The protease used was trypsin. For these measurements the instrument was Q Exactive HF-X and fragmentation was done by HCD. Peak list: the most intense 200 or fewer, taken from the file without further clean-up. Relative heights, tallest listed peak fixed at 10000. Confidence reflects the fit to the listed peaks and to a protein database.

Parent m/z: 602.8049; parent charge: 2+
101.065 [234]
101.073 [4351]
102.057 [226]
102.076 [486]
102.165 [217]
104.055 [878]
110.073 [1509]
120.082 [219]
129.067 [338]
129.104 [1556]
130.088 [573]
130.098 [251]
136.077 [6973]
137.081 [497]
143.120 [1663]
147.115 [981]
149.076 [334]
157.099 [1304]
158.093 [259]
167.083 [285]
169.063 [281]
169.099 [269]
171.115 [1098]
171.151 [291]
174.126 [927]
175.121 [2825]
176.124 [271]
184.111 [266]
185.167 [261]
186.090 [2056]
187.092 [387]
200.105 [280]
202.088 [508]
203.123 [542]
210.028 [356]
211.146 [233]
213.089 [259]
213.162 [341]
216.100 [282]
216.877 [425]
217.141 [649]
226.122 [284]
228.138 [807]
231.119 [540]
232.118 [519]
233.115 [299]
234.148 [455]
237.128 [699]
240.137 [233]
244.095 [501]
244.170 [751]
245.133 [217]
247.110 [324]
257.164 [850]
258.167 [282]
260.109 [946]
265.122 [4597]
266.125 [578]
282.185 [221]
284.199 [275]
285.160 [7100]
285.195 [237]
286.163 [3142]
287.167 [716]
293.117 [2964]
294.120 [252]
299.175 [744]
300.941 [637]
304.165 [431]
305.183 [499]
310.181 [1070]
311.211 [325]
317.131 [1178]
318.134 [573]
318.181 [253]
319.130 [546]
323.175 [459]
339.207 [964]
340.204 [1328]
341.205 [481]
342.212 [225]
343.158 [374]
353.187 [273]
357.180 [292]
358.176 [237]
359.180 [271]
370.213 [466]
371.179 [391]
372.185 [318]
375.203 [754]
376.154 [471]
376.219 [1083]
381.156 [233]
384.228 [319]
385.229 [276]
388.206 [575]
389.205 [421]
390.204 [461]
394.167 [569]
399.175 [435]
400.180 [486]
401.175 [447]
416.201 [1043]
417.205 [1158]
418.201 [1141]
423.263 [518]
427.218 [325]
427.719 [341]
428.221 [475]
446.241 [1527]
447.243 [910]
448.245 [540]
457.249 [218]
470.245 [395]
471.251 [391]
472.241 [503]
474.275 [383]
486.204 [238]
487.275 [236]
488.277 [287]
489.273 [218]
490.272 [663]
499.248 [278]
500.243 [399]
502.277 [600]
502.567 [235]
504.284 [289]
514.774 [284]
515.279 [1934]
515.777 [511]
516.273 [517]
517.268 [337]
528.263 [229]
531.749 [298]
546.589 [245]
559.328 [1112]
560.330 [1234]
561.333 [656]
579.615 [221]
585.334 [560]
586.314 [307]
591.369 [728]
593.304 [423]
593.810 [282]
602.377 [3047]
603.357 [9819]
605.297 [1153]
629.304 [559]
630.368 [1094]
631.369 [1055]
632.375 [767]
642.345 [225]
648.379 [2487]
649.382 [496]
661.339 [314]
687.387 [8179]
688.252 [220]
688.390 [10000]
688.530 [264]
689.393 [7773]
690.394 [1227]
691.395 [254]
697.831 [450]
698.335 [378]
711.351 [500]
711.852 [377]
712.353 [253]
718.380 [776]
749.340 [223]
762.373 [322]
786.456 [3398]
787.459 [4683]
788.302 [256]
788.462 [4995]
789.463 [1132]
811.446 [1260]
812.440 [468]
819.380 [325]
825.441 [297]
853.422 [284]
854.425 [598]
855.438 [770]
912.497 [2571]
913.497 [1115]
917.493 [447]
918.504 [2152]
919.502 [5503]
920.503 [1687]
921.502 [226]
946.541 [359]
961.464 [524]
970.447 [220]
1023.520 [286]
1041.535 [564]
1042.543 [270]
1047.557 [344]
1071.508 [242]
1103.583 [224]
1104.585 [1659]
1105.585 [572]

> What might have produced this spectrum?
YETYGPALYK [secure]

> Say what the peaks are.
m/z 136.077: imm(Y)
m/z 265.122: a2
m/z 293.117: b2
m/z 912.497: y8
m/z 648.379: y6
m/z 129.104: y1-18
m/z 811.446: y7
m/z 913.497: y8 isotope
m/z 310.181: y2
m/z 147.115: y1
m/z 266.125: a2 isotope
m/z 130.088: y1-17
m/z 394.167: b3
m/z 1041.535: y9
m/z 423.263: y3
m/z 137.081: imm(Y) isotope
m/z 649.382: y6 isotope
m/z 376.154: b3-18
m/z 1023.520: y9-18
m/z 1042.543: y9 isotope
m/z 294.120: b2 isotope
m/z 102.057: imm(E)
Probably mixed in: VGQMVGALAAER, charge 2, m/z 601.33; its peaks: b2 157.099, y1 175.121, b3 285.160, y2 304.165, y3 375.203, b4 416.201, y4 446.241, y5 559.328, y6 630.368, y7 687.387, y8 786.456